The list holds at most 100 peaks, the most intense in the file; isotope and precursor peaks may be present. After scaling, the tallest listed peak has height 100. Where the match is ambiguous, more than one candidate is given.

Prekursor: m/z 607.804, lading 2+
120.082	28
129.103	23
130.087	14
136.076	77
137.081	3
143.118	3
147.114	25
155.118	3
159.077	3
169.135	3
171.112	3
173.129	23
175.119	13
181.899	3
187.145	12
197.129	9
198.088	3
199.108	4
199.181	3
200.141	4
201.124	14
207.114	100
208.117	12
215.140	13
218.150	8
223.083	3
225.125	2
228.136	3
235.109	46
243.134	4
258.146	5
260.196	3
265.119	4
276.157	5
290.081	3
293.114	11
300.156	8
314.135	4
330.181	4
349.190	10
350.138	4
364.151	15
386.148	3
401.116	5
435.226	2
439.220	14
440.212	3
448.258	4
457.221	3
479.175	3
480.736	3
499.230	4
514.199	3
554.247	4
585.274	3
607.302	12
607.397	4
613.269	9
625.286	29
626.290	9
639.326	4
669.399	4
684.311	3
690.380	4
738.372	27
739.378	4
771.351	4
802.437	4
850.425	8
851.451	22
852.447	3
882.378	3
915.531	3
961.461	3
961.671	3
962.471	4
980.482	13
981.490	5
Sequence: AYEIIADYEK
Match probability: 99%
Modified residues: none
Formula: C56H83N11O19
Calculated mass: 1213.5867 Da
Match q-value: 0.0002
Precursor neutral mass: 1213.593 Da
Residues the ladder does not order: A1-Y2
Peak identities: 147.11 -> y1 | 276.16 -> y2 | 439.22 -> y3 | 554.25 -> y4 | 625.29 -> y5 | 738.37 -> y6 | 851.45 -> y7 | 235.11 -> b2 | 364.15 -> b3 | 129.10 -> y1-H2O | 130.09 -> y1-NH3 | 258.15 -> y2-H2O | 207.11 -> a2 | 215.14 -> int EI-CO | 225.13 -> int EI-H2O | 243.13 -> int EI | 265.12 -> int YE-CO | 293.11 -> int YE | 300.16 -> int IAD | 350.14 -> int ADY | 136.08 -> imm Y | 137.08 -> imm Y 13C | 208.12 -> a2 13C | 626.29 -> y5 13C | 739.38 -> y6 13C | 852.45 -> y7 13C

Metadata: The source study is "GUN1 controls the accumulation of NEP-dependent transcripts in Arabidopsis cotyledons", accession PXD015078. The sample material stems from Arabidopsis thaliana. Recorded for this sample: strain: Col-0; genotype: wild type; material: seedlings (cotyledons); treatment: none (no lincomycin); time: 6 days after sowing; extract: soluble protein fraction. Proteins were cut into peptides with trypsin. Instrument of acquisition: Q Exactive.